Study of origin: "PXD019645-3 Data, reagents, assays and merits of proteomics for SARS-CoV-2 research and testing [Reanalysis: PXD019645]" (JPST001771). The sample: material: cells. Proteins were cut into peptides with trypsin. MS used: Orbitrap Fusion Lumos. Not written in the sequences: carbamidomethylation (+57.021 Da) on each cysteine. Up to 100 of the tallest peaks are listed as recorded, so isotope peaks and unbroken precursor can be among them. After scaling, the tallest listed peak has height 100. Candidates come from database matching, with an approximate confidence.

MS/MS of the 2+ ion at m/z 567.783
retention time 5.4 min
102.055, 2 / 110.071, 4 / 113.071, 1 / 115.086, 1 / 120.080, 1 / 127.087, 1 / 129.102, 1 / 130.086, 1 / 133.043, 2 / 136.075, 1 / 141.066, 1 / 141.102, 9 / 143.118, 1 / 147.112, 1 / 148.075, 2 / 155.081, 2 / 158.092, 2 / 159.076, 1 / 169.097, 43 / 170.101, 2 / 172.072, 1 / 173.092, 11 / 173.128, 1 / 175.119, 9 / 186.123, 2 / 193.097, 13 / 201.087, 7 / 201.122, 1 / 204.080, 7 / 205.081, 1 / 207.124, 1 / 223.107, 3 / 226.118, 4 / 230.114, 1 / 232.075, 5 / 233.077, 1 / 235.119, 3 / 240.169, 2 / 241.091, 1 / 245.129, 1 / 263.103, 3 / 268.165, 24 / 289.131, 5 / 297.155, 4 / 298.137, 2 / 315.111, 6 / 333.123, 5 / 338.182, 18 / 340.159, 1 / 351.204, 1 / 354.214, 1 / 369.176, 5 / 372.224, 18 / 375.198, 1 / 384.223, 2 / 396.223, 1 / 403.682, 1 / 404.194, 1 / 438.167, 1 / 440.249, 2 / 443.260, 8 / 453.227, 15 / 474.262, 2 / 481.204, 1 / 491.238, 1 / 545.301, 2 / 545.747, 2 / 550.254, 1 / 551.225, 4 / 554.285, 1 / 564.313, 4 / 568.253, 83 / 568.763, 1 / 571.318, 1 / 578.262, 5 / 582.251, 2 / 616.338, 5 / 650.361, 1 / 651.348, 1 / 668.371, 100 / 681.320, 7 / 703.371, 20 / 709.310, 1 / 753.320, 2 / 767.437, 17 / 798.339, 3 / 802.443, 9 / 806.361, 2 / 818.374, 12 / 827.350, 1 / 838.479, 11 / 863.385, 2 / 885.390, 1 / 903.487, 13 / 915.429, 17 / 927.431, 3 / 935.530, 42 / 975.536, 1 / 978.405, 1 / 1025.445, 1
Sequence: CATVSAAVAER
ID confidence: near certain
Modifications: only the fixed ones; Formula: C45H79N15O17S; Backbone bonds with an ion: 8 of 10; Precursor neutral mass: 1133.551 Da; Stretches of unproven order: C1-A2, A9-E10
Matched peaks:
- 102.055: imm E
- 133.043: a1
- 158.092: y1-NH3
- 175.119: y1
- 204.080: a2
- 205.081: a2 isotope
- 232.075: b2
- 233.077: b2 isotope
- 315.111: b3-H2O
- 333.123: b3
- 375.198: y3
- 474.262: y4
- 545.301: y5
- 616.338: y6
- 703.371: y7
- 802.443: y8
- 903.487: y9